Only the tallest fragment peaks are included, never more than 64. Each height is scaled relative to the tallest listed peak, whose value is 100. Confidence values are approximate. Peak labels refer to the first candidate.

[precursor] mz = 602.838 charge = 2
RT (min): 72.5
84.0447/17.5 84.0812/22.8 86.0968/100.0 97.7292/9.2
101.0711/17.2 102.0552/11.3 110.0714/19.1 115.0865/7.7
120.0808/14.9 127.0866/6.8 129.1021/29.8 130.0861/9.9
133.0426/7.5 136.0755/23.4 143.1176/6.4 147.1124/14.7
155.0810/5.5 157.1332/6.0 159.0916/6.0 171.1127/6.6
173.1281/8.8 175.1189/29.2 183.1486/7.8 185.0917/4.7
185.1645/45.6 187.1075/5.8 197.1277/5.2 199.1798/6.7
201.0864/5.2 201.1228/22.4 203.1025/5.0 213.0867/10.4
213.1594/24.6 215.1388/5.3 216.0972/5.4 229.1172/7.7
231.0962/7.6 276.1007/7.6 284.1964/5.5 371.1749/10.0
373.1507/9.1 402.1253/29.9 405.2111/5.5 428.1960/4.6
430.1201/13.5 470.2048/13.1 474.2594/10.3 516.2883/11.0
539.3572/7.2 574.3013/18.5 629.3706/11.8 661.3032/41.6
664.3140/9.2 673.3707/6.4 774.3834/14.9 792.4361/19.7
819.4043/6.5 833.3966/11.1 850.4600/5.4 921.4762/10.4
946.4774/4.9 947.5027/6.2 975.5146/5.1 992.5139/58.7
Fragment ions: y1 +R 175.1189, y5 516.2883, y6 +L 629.3706, y7 +Y 792.4361, y8 +E 921.4762, y9 +A 992.5139, b2 +IV 213.1594, b3 +A 284.1964, a2 185.1645, imm E-18 84.0447, imm L/I 86.0968, imm E 102.0552, imm Y 136.0755
Suggested sequence: IVAEYLNGAVR 0.99
PTMs: none; Calculated monoisotopic mass: 1203.6612 Da; Bonds covered: 6 of 10; From protein: Large ribosomal subunit protein mL43 (Mrpl43, Q99N89); Residues: 75-85; Measured neutral mass: 1203.661 Da

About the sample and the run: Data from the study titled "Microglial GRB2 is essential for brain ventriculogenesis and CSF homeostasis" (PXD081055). Sample organism: Mus musculus. The study asks how loss of the adaptor protein GRB2 in microglia affects brain development and cerebrospinal fluid homeostasis. Whole brains from control (Grb2 fl/fl) mice and hydrocephalic mice with microglia-specific Grb2 deletion (Cx3cr1-Cre Grb2 fl/fl) were compared by label-free proteomics. Conditions of this sample: material: whole brain; genotype: wild type (Grb2 fl/fl control). Digested with trypsin. Fragmentation was carried out by HCD, with Q Exactive Plus as the instrument.